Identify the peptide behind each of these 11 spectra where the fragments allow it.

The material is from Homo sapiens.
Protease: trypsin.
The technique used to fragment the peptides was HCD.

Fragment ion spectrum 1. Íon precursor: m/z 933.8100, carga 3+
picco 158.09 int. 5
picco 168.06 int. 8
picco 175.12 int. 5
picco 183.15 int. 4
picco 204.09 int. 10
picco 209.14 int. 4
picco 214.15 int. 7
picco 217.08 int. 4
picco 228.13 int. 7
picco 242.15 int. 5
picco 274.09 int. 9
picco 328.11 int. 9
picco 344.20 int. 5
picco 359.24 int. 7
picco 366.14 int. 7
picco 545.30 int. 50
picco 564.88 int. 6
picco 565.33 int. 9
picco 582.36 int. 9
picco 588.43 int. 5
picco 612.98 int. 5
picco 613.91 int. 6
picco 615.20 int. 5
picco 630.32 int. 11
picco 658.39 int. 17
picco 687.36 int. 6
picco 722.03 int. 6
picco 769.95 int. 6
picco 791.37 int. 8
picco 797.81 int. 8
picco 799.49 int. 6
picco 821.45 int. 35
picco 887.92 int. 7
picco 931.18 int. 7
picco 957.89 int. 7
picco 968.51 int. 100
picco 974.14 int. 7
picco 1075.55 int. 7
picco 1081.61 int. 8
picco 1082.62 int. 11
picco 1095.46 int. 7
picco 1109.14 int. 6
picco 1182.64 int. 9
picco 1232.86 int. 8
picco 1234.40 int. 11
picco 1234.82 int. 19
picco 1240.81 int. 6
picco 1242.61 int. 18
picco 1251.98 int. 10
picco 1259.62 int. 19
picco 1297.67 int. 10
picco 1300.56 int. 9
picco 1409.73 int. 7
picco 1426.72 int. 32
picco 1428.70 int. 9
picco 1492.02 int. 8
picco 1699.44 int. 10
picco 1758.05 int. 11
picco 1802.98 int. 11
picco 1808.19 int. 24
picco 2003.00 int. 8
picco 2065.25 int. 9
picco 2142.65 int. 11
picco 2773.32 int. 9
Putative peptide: QILNLYAEENAIEDTIFYLGEALR with an M+1 precursor
Confidence in the match: good, 90%
Could also be: none
Molecular formula: C127H196N30O41 | Cleavages seen: 13 of 23 | Order not shown by the fragments: Q1-I2, L3-L5, Y6-A11, G20-E21, A22-L23
Peak annotations: y1 +R (175.12), y3 +AL (359.24), y5 +GE (545.30), y6 +L (658.39), y7 +Y (821.45), y8 +F (968.51), y9 +I (1081.61), y10 +T (1182.64), y11 +D (1297.67), y12 +E (1426.72), b2 +QI (242.15), b5 +LNL (582.36), b11 (1259.62), y1-NH3 (158.09), b5-NH3 (565.33), b11-NH3 (1242.61), a2 (214.15), internal-DT (217.08), internal-LN (228.13), y9 M+1 (1082.62)

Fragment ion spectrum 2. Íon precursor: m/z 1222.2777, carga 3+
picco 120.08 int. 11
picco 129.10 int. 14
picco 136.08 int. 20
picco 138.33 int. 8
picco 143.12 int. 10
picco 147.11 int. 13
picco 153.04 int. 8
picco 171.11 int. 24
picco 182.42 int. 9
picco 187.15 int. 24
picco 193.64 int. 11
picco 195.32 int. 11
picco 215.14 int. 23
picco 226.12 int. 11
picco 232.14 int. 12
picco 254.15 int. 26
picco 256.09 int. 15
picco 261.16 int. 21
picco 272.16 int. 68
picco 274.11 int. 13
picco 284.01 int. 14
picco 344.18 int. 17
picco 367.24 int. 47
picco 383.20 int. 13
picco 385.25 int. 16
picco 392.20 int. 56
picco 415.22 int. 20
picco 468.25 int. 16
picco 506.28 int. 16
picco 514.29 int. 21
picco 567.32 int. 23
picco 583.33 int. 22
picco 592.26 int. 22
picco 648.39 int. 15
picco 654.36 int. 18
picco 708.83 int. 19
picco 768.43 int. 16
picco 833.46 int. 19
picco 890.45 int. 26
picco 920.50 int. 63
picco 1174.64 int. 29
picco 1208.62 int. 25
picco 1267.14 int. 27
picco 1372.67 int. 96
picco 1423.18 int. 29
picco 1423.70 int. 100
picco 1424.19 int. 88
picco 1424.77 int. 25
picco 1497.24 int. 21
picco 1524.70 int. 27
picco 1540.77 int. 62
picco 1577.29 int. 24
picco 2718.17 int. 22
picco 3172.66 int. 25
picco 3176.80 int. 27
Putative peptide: AVTLEASFTPDSQ[Deamidated]FIMIGSEDGKIHVWNGESGIK
Confidence in the match: good, 85%
Could also be: something unlisted, speculative, 15%
Molecular formula: C163H250N40O54S | Mass error: +9.4 ppm | Cleavages seen: 12 of 33 | Order not shown by the fragments: A1-V2, P10-D11, S12-D21, G22-V26, W27-I33
Peak annotations: y1 +K (147.11), y8 (890.45), y13 (1424.77), y23^2 (1267.14), y26^2 +TPD (1423.70), y27^2 +F (1497.24), y28^2 +S (1540.77), b2 +AV (171.11), b3 +T (272.16), b4 +L (385.25), b5 +E (514.29), b9 (920.50), y1-H2O (129.10), b3-H2O (254.15), b4-H2O (367.24), b6-H2O (567.32), b7-H2O (654.36), a2 (143.12), internal-GSE-H2O (256.09), internal-GSE (274.11), internal-TLE (344.18), internal-TLEA (415.22), F immonium (120.08)

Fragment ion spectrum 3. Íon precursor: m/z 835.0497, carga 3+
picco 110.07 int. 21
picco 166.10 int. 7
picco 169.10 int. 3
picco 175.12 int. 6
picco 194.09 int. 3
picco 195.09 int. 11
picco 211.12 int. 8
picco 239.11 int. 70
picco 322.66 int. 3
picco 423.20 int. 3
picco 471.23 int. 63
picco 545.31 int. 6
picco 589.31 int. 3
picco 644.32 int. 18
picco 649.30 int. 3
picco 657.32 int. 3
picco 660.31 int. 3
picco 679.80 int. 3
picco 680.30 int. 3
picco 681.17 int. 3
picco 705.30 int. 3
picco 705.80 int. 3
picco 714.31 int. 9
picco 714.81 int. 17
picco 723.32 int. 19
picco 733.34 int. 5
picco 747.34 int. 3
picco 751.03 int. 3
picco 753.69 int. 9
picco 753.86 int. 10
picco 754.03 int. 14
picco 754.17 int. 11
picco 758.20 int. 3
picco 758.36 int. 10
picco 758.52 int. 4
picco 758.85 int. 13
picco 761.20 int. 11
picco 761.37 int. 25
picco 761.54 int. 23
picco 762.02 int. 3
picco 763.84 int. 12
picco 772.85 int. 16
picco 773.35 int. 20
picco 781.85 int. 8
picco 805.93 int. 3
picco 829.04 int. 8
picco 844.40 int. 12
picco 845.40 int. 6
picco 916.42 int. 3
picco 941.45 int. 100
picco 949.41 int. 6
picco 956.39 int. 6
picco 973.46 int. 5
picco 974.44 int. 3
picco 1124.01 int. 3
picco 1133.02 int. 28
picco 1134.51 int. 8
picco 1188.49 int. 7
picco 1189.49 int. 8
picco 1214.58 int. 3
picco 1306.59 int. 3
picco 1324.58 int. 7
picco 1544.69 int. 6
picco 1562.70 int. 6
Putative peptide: HTPIGTPHSNC[Carbamidomethyl]SSSVPPSPVEC[Carbamidomethyl]R
Confidence in the match: good, 90%
Could also be: none
Molecular formula: C103H163N33O36S2 | Mass error: -4.3 ppm | Cleavages seen: 7 of 22 | Order not shown by the fragments: H1-T2, P3-S12, S13-V15, P19-C22
Peak annotations: y1 +R (175.12), y5 (660.31), y6 +S (747.34), y7 +P (844.40), y8 +P (941.45), y8^2 (471.23), y11 +SSV (1214.58), y21^2 (1133.02), b2 +HT (239.11), b15 (1562.70), b15^2 (781.85), y21-H2O^2 (1124.01), b6-H2O (589.31), b13-H2O^2 (679.80), b14-H2O^2 (723.32), b15-H2O (1544.69), b15-H2O^2 (772.85), a2 (211.12), p-H2O^3 (829.04), H immonium (110.07), b13-H2O^2 M+1 (680.30), b15-H2O^2 M+1 (773.35)

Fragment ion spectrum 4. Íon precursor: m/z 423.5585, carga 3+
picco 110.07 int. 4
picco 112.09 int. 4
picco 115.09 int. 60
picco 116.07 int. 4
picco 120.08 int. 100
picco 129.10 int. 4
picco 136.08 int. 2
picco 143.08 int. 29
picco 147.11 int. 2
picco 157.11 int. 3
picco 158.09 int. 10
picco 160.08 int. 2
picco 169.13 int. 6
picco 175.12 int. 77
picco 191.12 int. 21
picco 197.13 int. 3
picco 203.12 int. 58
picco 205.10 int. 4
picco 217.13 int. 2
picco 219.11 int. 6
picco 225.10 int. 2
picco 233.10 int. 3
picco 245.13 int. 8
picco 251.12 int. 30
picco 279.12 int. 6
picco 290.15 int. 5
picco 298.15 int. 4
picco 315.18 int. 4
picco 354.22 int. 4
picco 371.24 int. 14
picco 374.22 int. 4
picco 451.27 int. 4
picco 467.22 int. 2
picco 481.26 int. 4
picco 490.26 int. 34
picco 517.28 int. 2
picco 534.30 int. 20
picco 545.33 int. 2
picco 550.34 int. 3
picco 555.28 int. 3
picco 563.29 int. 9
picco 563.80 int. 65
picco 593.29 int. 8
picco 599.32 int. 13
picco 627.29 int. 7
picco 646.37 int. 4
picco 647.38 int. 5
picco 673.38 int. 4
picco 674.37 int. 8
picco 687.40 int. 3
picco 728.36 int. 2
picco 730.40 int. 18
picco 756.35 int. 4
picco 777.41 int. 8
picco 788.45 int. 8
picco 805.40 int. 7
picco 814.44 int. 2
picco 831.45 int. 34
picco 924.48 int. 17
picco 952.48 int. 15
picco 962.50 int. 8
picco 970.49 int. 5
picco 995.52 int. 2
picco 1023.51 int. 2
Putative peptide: AAFMTGRYPVR
Confidence in the match: firm, 99%
Could also be: none
Molecular formula: C57H89N17O14S | Mass error: +3.2 ppm | Cleavages seen: 7 of 10 | Order not shown by the fragments: M4-T5, G6-R7, P9-V10
Peak annotations: y1 +R (175.12), y3 +PV (371.24), y4 +Y (534.30), y6^2 +GR (374.22), y8^2 +MT (490.26), y9^2 +F (563.80), y10^2 +A (599.32), b2 +AA (143.08), b3 +F (290.15), y1-H2O (157.11), y1-NH3 (158.09), y3-NH3 (354.22), y4-NH3 (517.28), y5-NH3 (673.38), y6-NH3 (730.40), y7-NH3 (831.45), y8-NH3 (962.50), y8-H2O^2 (481.26), y9-NH3^2 (555.28), a2 (115.09), internal-PV-CO (169.13), internal-AF-CO (191.12), internal-PV (197.13), internal-MT-CO (205.10), internal-AF (219.11), internal-MT (233.10), internal-FM-CO (251.12), internal-FM (279.12), internal-TGR (315.18), R-NH3 immonium (112.09), F immonium (120.08), Y immonium (136.08)

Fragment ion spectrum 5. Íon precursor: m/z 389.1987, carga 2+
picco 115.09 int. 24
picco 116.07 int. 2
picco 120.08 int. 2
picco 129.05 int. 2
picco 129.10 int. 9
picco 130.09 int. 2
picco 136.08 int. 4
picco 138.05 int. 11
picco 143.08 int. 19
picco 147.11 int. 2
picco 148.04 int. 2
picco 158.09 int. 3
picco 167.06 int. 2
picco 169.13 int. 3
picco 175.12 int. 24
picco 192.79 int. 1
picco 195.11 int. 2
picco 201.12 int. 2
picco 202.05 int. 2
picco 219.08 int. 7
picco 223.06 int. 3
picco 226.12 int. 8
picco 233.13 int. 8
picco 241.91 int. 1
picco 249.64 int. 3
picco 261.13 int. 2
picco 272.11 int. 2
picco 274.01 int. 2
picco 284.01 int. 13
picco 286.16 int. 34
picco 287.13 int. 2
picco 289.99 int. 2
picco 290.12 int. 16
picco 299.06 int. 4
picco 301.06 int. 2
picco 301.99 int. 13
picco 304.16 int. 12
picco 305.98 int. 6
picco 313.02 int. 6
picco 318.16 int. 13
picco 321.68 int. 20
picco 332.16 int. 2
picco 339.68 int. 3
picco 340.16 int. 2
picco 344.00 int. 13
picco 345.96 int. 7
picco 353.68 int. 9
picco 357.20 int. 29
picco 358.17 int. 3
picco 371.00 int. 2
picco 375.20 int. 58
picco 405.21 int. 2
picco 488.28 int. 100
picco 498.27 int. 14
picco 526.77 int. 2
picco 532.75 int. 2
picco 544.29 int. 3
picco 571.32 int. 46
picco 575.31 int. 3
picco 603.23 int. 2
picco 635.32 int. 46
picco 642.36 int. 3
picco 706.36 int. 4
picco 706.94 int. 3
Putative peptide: AAM[Oxidation]LAER
Confidence in the match: firm, 99%
Could also be: none
Molecular formula: C31H56N10O11S | Mass error: -2.9 ppm | Cleavages seen: 6 of 6 | Order not shown by the fragments: none
Peak annotations: y1 +R (175.12), y2 +E (304.16), y3 +A (375.20), y4 +L (488.28), y5 +M[Oxidation] (635.32), y5^2 (318.16), y6 +A (706.36), y6^2 (353.68), b2 +AA (143.08), b3 +M[Oxidation] (290.12), y1-NH3 (158.09), y2-NH3 (287.13), y3-NH3 (358.17), y5-CH4SO (571.32), y5-CH4SO^2 (286.16), y6-CH4SO (642.36), y6-CH4SO^2 (321.68), b3-CH4SO (226.12), b3-H2O (272.11), a2 (115.09), p-CH4SO^2 (357.20), internal-AM[Oxidation] (219.08), internal-M[Oxidation]L-CO (233.13), internal-M[Oxidation]L (261.13), internal-AM[Oxidation]L (332.16)

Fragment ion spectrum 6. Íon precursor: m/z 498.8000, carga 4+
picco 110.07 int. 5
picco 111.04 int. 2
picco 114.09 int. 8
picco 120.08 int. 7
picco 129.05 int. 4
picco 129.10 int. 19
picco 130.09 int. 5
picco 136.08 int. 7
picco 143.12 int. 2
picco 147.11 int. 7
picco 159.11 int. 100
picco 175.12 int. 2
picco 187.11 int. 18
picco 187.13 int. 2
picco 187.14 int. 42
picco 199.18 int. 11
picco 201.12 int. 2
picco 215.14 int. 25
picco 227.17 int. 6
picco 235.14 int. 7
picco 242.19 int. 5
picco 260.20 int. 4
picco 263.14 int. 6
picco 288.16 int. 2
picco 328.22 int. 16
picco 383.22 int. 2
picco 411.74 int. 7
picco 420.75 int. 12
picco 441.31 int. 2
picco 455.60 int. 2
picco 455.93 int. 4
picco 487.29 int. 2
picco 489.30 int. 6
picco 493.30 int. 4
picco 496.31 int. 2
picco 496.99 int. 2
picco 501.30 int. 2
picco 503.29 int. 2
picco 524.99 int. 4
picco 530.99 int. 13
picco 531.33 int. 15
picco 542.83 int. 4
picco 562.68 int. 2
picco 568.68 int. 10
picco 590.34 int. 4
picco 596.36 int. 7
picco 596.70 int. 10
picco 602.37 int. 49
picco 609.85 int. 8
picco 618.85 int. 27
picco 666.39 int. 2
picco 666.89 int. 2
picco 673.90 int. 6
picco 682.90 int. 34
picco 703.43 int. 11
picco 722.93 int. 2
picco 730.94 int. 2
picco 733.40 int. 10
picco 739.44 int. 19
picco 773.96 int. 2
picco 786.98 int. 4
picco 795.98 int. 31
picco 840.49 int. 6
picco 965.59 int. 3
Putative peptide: SVTLLIKGPNKHTLTQIK with an M+1 precursor
Confidence in the match: good, 90%
Could also be: none
Molecular formula: C90H159N25O25 | Cleavages seen: 12 of 17 | Order not shown by the fragments: S1-V2, P9-K11, T13-L14, T15-Q16
Peak annotations: y1 +K (147.11), y2 +I (260.20), y4 +TQ (489.30), y6 +TL (703.43), y7 +H (840.49), y7^2 (420.75), y10^2 +PNK (590.34), y11^2 +G (618.85), y12^2 +K (682.90), y12^3 (455.60), y13^2 +I (739.44), y13^3 (493.30), y14^2 +L (795.98), y14^3 (530.99), y15^3 +L (568.68), y16^3 +T (602.37), b2 +SV (187.11), b3 +T (288.16), y1-H2O (129.10), y1-NH3 (130.09), y2-H2O (242.19), y7-H2O^2 (411.74), y11-H2O^2 (609.85), y12-H2O^2 (673.90), y13-NH3^2 (730.94), y14-H2O^2 (786.98), b4-H2O (383.22), b5-H2O (496.31), a2 (159.11), internal-TL-CO (187.14), internal-LL-CO (199.18), internal-VT (201.12), internal-TL (215.14), internal-LL (227.17), internal-TLL (328.22), internal-TLLI (441.31), H immonium (110.07), y12^3 M+1 (455.93), y14^3 M+1 (531.33)

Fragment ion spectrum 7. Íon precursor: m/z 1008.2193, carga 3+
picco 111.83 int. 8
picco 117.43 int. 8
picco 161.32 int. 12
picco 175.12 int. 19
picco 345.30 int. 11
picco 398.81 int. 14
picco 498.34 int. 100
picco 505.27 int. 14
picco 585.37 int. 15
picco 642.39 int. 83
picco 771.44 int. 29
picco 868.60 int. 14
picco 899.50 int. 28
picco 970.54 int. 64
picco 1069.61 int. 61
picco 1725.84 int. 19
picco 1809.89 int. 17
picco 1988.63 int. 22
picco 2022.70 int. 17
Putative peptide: ILVDLSNPGGRPALAYESVVAQEGSPILR with an M+1 precursor
Confidence in the match: good, 90%
Could also be: none
Molecular formula: C134H221N37O42 | Cleavages seen: 8 of 28 | Order not shown by the fragments: I1-V19, P26-L28
Peak annotations: y1 +R (175.12), y4 +PIL (498.34), y5 +S (585.37), y6 +G (642.39), y7 +E (771.44), y8 +Q (899.50), y9 +A (970.54), y10 +V (1069.61)

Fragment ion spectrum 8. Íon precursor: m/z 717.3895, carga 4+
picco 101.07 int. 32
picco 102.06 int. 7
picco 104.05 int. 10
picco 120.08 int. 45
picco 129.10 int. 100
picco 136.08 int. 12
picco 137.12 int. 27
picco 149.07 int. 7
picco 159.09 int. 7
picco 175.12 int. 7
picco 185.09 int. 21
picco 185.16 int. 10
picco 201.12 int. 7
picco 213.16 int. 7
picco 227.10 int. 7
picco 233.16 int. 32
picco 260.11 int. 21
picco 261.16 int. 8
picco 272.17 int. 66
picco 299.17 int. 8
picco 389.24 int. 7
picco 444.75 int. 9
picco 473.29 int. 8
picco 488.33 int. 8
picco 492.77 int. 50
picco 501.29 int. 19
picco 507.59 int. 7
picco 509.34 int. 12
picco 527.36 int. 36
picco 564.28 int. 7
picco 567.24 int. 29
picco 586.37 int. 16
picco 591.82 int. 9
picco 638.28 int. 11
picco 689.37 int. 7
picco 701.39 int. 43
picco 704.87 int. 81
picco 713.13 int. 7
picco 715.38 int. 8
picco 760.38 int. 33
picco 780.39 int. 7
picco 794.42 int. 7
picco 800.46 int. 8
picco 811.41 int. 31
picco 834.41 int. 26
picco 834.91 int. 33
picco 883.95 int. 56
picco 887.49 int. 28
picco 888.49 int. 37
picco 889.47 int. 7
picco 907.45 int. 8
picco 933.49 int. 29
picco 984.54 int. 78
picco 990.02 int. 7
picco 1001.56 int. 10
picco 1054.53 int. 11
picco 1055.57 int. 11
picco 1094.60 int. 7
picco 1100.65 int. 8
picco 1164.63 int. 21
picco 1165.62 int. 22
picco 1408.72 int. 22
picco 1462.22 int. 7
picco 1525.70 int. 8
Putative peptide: FLKVSQGQLVVMQPEKFQSKYEPR
Confidence in the match: firm, 99%
Could also be: none
Molecular formula: C131H208N34O36S | Mass error: +2.7 ppm | Cleavages seen: 12 of 23 | Order not shown by the fragments: F1-L2, K3-V4, S5-Q8, M12-Q13, P14-E15, F17-K20, Y21-E22
Peak annotations: y1 +R (175.12), y2 +P (272.17), y4 +YE (564.28), y8 (1054.53), y9^2 +K (591.82), y11 +PE (1408.72), y11^2 (704.87), y13^2 +MQ (834.41), y14^2 +V (883.95), y15^2 +V (933.49), y16^2 +L (990.02), b2 +FL (261.16), b4 +KV (488.33), b8 (888.49), b8^2 (444.75), b9^2 +L (501.29), b10 +V (1100.65), y9-H2O (1164.63), y12-NH3^2 (760.38), b9-NH3 (984.54), b9-NH3^2 (492.77), a2 (233.16), p-NH3^4 (713.13), internal-LV-CO (185.16), internal-LV (213.16), internal-PE (227.10), internal-MQ (260.11), internal-GQL (299.17), Q immonium (101.07), E immonium (102.06), M immonium (104.05), F immonium (120.08), Y immonium (136.08), y13^2 M+1 (834.91), y9-H2O M+1 (1165.62)

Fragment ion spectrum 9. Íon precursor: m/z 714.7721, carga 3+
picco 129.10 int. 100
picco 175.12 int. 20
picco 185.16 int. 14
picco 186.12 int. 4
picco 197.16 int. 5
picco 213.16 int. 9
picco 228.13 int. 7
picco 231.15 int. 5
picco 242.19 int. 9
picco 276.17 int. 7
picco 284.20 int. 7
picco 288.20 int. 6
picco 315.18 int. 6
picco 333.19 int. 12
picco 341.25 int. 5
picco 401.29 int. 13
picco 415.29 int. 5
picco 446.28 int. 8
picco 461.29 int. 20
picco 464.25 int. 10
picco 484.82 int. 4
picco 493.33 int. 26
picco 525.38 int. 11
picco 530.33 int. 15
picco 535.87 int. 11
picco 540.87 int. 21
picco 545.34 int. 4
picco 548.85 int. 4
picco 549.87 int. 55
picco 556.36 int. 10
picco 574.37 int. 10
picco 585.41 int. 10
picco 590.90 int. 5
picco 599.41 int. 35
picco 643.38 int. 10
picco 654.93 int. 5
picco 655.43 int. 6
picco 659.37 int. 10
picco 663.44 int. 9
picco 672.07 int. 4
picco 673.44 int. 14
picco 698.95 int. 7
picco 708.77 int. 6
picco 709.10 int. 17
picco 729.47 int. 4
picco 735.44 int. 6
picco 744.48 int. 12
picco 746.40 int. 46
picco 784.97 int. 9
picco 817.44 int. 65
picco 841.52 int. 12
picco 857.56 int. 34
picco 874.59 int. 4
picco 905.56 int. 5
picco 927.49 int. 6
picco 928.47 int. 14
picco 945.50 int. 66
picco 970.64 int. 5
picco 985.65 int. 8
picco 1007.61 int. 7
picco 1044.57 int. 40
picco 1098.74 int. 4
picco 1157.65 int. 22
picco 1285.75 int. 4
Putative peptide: KGFKLVALKLVQASEELLR
Confidence in the match: firm, 99%
Could also be: none
Molecular formula: C99H172N26O26 | Mass error: +0.4 ppm | Cleavages seen: 18 of 18 | Order not shown by the fragments: none
Peak annotations: y1 +R (175.12), y2 +L (288.20), y3 +L (401.29), y4 +E (530.33), y5 +E (659.37), y6 +S (746.40), y7 +A (817.44), y8 +Q (945.50), y9 +V (1044.57), y10 +L (1157.65), y11 +K (1285.75), y11^2 (643.38), y13^2 +AL (735.44), y14^2 +V (784.97), y15^2 +L (841.52), y16^2 +K (905.56), y18^2 +GF (1007.61), y18^3 (672.07), b2 +KG (186.12), b3 +F (333.19), b4 +K (461.29), b4^2 (231.15), b5 +L (574.37), b6 +V (673.44), b7 +A (744.48), b8 +L (857.56), b9 +K (985.65), b9^2 (493.33), b10 +L (1098.74), b10^2 (549.87), b11^2 +V (599.41), b12^2 +Q (663.44), b13^2 +A (698.95), y8-H2O (927.49), y8-NH3 (928.47), y8-H2O^2 (464.25), b3-H2O (315.18), b5-H2O (556.36), b6-H2O (655.43), b9-NH3^2 (484.82), b10-H2O^2 (540.87), b11-NH3^2 (590.90), b12-NH3^2 (654.93), p-H2O^3 (708.77), p-NH3^3 (709.10), internal-LV-CO (185.16), internal-LV (213.16), internal-VQ (228.13), internal-KL (242.19), internal-FK (276.17), internal-LVA (284.20), internal-KLV (341.25), internal-GFKL (446.28)

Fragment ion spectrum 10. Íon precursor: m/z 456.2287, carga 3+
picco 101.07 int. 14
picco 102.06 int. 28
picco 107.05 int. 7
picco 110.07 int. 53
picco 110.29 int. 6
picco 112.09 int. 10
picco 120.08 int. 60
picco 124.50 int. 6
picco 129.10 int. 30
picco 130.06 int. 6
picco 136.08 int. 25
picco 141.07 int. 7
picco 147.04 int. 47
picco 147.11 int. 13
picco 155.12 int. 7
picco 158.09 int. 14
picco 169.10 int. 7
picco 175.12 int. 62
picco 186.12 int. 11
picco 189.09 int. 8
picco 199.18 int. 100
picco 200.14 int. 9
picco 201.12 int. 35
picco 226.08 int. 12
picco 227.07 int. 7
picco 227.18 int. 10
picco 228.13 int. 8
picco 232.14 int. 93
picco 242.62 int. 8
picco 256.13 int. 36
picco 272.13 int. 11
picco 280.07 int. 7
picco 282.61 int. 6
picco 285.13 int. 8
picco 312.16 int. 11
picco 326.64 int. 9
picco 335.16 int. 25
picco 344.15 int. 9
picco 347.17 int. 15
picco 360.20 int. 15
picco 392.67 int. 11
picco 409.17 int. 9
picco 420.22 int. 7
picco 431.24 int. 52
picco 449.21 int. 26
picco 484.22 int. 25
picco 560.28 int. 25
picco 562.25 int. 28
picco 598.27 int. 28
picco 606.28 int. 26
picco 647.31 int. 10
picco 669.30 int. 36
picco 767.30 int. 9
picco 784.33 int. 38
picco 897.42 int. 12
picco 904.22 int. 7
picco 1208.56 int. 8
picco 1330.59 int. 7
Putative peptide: LIQN[Deamidated]LDANHDGR
Confidence in the match: fair, 65%
Could also be: LIQ[Deamidated]NLDANHDGR, speculative, 30%
Peak annotations, assuming the first: y1 +R (175.12), y2 +G (232.14), y3 +D (347.17), y4 +H (484.22), y4^2 (242.62), y5 +N (598.27), y6 +A (669.30), y6^2 (335.16), y7 +D (784.33), y7^2 (392.67), y8 +L (897.42), y8^2 (449.21), b2 +LI (227.18), y1-NH3 (158.09), y6-NH3^2 (326.64), y7-NH3 (767.30), y10-NH3^2 (562.25), a2 (199.18), internal-N[Deamidated]LD (344.15), Q immonium (101.07), H immonium (110.07), R-NH3 immonium (112.09)

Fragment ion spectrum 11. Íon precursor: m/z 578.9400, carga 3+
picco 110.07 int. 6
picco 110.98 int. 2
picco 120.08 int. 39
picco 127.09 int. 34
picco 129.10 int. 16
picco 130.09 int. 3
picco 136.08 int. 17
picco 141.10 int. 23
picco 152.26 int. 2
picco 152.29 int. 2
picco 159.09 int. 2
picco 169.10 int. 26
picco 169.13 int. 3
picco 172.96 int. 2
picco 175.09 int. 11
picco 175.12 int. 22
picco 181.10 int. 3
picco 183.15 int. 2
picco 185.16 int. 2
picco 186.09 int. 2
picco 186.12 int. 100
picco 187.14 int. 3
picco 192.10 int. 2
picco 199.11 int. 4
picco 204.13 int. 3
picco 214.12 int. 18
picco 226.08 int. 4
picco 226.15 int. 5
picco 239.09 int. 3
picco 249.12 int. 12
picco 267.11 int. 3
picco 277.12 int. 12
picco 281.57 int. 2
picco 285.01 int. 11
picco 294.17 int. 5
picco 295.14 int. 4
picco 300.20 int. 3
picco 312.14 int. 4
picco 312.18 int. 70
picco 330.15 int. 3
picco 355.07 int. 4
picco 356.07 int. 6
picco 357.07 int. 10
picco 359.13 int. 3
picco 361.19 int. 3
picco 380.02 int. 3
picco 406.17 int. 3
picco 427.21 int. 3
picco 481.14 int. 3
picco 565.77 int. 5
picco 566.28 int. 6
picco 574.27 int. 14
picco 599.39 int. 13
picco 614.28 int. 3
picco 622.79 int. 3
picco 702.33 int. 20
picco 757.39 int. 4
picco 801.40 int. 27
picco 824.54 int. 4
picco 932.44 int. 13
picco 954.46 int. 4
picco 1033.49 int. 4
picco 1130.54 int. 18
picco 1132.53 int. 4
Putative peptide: NVFENPTMVQFDHR with an M+1 precursor
Confidence in the match: good, 90%
Could also be: none
Molecular formula: C76H112N22O23S | Cleavages seen: 12 of 13 | Order not shown by the fragments: N1-V2
Peak annotations: y1 +R (175.12), y2 +H (312.18), y3 +D (427.21), y4 +F (574.27), y5 +Q (702.33), y6 +V (801.40), y7 +M (932.44), y8 +T (1033.49), y9 +P (1130.54), y9^2 (565.77), y10^2 +N (622.79), b2 +NV (214.12), b3 +F (361.19), y2-H2O (294.17), y10-NH3^2 (614.28), a2 (186.12), internal-PT-H2O (181.10), internal-PT (199.11), internal-FE-CO (249.12), internal-FE (277.12), internal-PTM (330.15), H immonium (110.07), F immonium (120.08), y9^2 M+1 (566.28)